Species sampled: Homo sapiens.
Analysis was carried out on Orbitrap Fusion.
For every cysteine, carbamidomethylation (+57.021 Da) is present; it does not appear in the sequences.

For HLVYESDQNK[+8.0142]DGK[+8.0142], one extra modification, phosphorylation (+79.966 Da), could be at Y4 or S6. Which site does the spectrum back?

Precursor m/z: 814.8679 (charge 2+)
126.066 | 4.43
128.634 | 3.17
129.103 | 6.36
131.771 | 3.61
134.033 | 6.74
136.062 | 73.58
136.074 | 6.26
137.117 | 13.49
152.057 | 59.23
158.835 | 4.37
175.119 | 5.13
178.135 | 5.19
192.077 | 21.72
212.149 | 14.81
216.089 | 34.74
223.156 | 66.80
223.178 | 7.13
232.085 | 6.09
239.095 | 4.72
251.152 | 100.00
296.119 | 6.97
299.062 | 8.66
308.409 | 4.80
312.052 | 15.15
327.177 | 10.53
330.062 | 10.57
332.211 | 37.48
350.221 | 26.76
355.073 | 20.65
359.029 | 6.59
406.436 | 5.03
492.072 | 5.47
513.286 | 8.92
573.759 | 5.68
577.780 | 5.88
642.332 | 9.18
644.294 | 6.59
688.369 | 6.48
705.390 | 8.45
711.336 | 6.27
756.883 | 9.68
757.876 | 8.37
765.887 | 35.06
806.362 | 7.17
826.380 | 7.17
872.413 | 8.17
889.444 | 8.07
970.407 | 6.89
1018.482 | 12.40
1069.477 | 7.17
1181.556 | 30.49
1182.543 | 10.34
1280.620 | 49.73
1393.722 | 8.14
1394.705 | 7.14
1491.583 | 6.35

The modified residue is S6: HLVYES[+79.9663]DQNK[+8.0142]DGK[+8.0142]. Putting the modification on S6 matches b4 at 513.286 and b5 at 642.332; putting it on Y4 does not.

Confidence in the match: confident
Identified fragments: [(251.152, "b2"), (223.156, "a2"), (1280.620, "y11-H3PO4"), (332.211, "b3-H2O"), (765.887, "p-H3PO4²⁺"), (1181.556, "y10-H3PO4"), (350.221, "b3"), (212.149, "y2"), (137.117, "y1-H2O"), (1018.482, "y9-H3PO4"), (327.177, "y3"), (1182.543, "y10-H3PO4 13C"), (642.332, "b5"), (513.286, "b4"), (705.390, "y6"), (889.444, "y8-H3PO4"), (806.362, "p-NH3²⁺"), (826.380, "b7-H3PO4"), (688.369, "y6-NH3")]